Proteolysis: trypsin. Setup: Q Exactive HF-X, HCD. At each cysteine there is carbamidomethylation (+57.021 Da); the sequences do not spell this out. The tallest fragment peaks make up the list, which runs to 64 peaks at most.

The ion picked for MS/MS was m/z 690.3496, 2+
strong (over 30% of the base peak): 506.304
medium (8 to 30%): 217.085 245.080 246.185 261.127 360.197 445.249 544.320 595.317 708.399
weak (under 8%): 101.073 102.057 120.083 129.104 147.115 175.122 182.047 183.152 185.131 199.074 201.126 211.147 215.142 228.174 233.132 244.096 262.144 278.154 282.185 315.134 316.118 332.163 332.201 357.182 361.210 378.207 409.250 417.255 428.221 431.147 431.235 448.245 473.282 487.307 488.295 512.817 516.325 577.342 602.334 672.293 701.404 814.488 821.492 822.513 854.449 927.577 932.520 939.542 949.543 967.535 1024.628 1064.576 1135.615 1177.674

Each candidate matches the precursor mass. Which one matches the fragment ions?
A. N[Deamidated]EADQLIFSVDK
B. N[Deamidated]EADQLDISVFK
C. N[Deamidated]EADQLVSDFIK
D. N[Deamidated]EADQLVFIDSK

A
Matches among the b and y ions: 14 for A, 10 for B, 10 for C and 10 for D.

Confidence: high, 98%
Annotated peaks: y1 = 147.115, y2 = 262.144, y3 = 361.210, y4 = 448.245, y5 = 595.317, y6 = 708.399, y7 = 821.492, y8 = 949.543, y9 = 1064.576, y10 = 1135.615, b2 = 245.080, b3 = 316.118, b4 = 431.147, b6 = 672.293, y1-18 = 129.104, y8-17 = 932.520, a2 = 217.085, ADQ internal = 315.134, DQL internal = 357.182, ADQL internal = 428.221, imm. Q = 101.073, imm. E = 102.057, imm. F = 120.083